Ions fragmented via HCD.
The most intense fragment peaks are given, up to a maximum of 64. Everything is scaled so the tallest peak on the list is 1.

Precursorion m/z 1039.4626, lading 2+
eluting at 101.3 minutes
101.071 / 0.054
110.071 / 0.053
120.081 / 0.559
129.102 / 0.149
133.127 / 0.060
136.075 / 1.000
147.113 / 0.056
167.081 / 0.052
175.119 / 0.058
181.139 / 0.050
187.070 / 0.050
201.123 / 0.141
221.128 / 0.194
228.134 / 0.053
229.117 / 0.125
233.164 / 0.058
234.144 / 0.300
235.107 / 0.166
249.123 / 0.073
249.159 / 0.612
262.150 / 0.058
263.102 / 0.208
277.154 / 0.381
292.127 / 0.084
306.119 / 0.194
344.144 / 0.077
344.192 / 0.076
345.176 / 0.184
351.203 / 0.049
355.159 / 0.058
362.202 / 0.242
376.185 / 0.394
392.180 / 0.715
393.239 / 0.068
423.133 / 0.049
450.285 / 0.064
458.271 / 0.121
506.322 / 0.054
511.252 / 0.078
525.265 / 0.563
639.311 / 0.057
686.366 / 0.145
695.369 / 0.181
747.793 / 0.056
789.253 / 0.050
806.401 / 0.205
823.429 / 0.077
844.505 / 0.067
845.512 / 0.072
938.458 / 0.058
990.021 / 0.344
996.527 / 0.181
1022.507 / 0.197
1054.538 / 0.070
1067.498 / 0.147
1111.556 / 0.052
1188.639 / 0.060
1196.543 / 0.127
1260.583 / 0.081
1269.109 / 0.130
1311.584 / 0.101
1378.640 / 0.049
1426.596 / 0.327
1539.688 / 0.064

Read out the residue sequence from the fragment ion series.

A neutral mass of 2076.911 Da follows from the precursor at m/z 1039.4626 with charge 2+.

With water plus a proton (19.018) as the starting point, the y ladder from the C-terminus reads:
y1 147.113: +128.095 = K
y2 234.144: +87.031 = S
y3 362.202: +128.058 = Q
y4 525.265: +163.063 = Y
y6 695.369: +170.104 = perhaps A + V, or G + L/I (order unknown)
y7 823.429: +128.060 = Q
y8 938.458: +115.029 = D
y9 1067.498: +129.040 = E
y10 1196.543: +129.045 = E
y12 1426.596: +230.053 = perhaps D + D
y13 1539.688: +113.092 = L/I
From the final y ion to the full peptide (MH+): 538.23 = residues not identified by this step

Reading from the N-terminal end, the b series starts at a proton (1.007):
b2 277.154: +276.147 = perhaps L/I + Y (order unknown)
b3 392.180: +115.026 = D

Given the precursor mass, the b ion at 392.180 and the y ion at 1539.688 break bonds that are 147.06 apart: F

Sequence with mass gaps: {276.147}DFL{230.053}EEDQ{170.104}YQSK. Leu and Ile weigh the same, so both are written L.

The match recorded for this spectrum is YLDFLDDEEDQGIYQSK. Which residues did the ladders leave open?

- YL: calculated 276.147, observed 276.147
- DD: calculated 230.054, observed 230.053
- GI: calculated 170.106, observed 170.104
Total: 2076.916 Da calculated, 2076.911 Da from the precursor.

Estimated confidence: 0.99
Peak annotations: immonium Q = 101.07, immonium F = 120.08, y1-18 = 129.10, immonium Y = 136.08, y1 = 147.11, internal LD-28 = 201.12, internal LD = 229.12, y2 = 234.14, internal DF-28 = 235.11, a2 = 249.16, internal DF = 263.10, b2 = 277.15, internal YQ = 292.13, internal LDD = 344.14, y3-18 = 344.19, y3-17 = 345.18, y3 = 362.20, internal LDF = 376.19, b3 = 392.18, y4 = 525.27, y6 = 695.37, y7-17 = 806.40, y7 = 823.43, y8 = 938.46, y9 = 1067.50, y10 = 1196.54, y12 = 1426.60, y13 = 1539.69